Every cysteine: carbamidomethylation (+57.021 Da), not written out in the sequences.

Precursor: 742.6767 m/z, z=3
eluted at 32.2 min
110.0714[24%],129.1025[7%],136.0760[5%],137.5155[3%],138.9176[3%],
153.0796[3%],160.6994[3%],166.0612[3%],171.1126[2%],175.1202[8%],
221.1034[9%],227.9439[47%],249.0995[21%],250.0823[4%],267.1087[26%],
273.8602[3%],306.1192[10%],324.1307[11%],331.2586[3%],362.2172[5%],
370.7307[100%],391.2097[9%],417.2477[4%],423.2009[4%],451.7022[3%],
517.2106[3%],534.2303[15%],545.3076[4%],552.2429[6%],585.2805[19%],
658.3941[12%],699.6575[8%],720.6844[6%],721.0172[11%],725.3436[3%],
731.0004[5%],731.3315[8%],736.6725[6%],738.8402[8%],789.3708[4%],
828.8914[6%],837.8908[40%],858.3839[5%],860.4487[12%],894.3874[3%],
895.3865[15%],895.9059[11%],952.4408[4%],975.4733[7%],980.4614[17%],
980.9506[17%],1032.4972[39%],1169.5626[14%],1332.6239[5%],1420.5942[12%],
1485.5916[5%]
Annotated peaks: 110.0714 imm(H), 136.0760 imm(Y), 171.1126 GI internal, 175.1202 y1, 249.0995 b2-18, 267.1087 b2, 306.1192 b3-18, 324.1307 b3, 417.2477 y3, 423.2009 HGID internal, 534.2303 b5-18, 545.3076 y4, 552.2429 b5, 585.2805 y10^2, 658.3941 y5, 699.6575 y19^3, 736.6725 precursor-18^3, 738.8402 y13^2, 789.3708 y14^2, 828.8914 y15-18^2, 837.8908 y15^2, 860.4487 y7, 894.3874 b9, 975.4733 y8, 980.4614 y18^2, 1032.4972 y9, 1169.5626 y10, 1332.6239 y11
Proposed peptides:
1. EHGIDPTGSYHGDSDLQLER [secure, 99%]
Modifications: none
Calculated mass: 2224.9985 Da
Mass error: +4.4 ppm
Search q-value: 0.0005
Measured neutral mass: 2225.008 Da
Cleavage: one end was not made by the enzyme

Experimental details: Species listed for the study: Mus musculus and Heterocephalus glaber. The sample: extract: in-gel tryptic digest. Enzyme used for proteolysis: trypsin. Recorded with HCD fragmentation (instrument: Orbitrap Exploris 480).